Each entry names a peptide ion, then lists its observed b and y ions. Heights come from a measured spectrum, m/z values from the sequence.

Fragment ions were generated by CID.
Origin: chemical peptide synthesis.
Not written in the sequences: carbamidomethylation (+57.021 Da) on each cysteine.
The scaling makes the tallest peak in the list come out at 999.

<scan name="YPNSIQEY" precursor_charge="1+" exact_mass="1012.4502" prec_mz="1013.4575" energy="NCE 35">
<Mz>311.1237 375.1663 439.1823 462.1983 552.2664 575.2824 639.2985 703.3409 753.3414 832.3835 850.3941</Mz>
<y>30 120 90 140 20 380 20 579 60 999 370</y>
<label>"y2" "b3" "y3" "b4" "y4" "b5" "y5" "b6" "y6" "b7" "y7"</label>
</scan>

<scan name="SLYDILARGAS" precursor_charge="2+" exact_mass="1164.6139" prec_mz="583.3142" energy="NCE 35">
<Mz>201.1234 234.1084 364.1867 390.2096 461.2467 466.7636 479.2137 483.2562 495.2744 530.7929 574.3307 592.2977 687.4148 705.3818 776.4189 802.4418 932.5200 965.5051 989.5414 1060.5786</Mz>
<y>20 20 20 120 220 40 90 80 250 999 539 40 70 90 70 60 160 70 80 40</y>
<label>"b2" "y3" "b3" "y4" "y5" "b8²⁺" "b4" "y9²⁺" "b9²⁺" "b10²⁺" "y6" "b5" "y7" "b6" "b7" "y8" "b8" "y9" "b9" "b10"</label>
</scan>

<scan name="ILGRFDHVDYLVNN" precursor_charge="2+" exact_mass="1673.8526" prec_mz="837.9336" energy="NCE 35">
<Mz>247.1037 346.1721 440.2980 459.2562 469.7640 527.2775 544.7540 587.3664 608.8091 622.3195 665.3511 696.3387 702.3933 714.8853 724.8495 737.3464 771.9068 781.3915 938.5207 973.4738 1053.5476 1088.5007 1216.6110 1329.6949 1428.7634 1448.6917</Mz>
<y>30 40 20 40 10 130 20 40 490 80 979 10 200 999 100 60 719 80 330 90 300 20 220 270 210 10</y>
<label>"y2" "y3" "b4" "y4" "b8²⁺" "b9²⁺" "y9²⁺" "b5" "b10²⁺" "y5" "b11²⁺" "y11²⁺" "b6" "b12²⁺" "y12²⁺" "y6" "b13²⁺" "y13²⁺" "b8" "y8" "b9" "y9" "b10" "b11" "b12" "y12"</label>
</scan>

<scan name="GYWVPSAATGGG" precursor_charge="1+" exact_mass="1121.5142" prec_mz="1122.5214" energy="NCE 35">
<Mz>407.1714 433.2041 506.2398 603.2925 617.2889 690.3246 716.3574 761.3617 832.3988 902.4366 933.4465 990.4680 1047.4894</Mz>
<y>10 20 30 20 999 20 200 170 210 130 250 180 170</y>
<label>"b3" "y6" "b4" "b5" "y8" "b6" "y9" "b7" "b8" "y10" "b9" "b10" "b11"</label>
</scan>

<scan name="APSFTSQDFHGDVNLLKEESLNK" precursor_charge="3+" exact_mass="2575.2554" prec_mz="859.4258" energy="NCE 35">
<Mz>261.1557 403.1976 461.2718 504.2453 537.3137 559.7487 588.2595 590.3144 591.2773 594.3351 643.8694 645.7729 695.3071 701.3828 719.3359 729.8936 752.3286 798.4230 808.8706 834.3629 847.4520 865.4127 871.9572 929.4601 960.5360 981.4312 993.9814 1037.0160 1058.5027 1073.6201 1087.5398 1102.0188 1118.4901 1158.5608 1161.0741 1175.5116 1187.6631 1204.5901 1215.5823 1253.1165 1286.7314 1290.5386 1389.6069 1401.7584 1458.7799 1503.6499</Mz>
<y>41 20 102 61 41 41 61 102 41 82 408 102 82 122 306 224 163 224 82 347 999 82 143 306 204 41 183 693 224 102 816 61 102 204 510 102 163 917 285 61 102 204 41 20 82 41</y>
<label>"y2" "b4" "y4" "b5" "y9²⁺" "b10²⁺" "b11²⁺" "y5" "b6" "y10²⁺" "y11²⁺" "b12²⁺" "b13²⁺" "y12²⁺" "b7" "y13²⁺" "b14²⁺" "y14²⁺" "b15²⁺" "b8" "y7" "b16²⁺" "y15²⁺" "b17²⁺" "y8" "b9" "b18²⁺" "y18²⁺" "b19²⁺" "y9" "y19²⁺" "b20²⁺" "b10" "b21²⁺" "y20²⁺" "b11" "y10" "y21²⁺" "b22²⁺" "y22²⁺" "y11" "b12" "b13" "y12" "y13" "b14"</label>
</scan>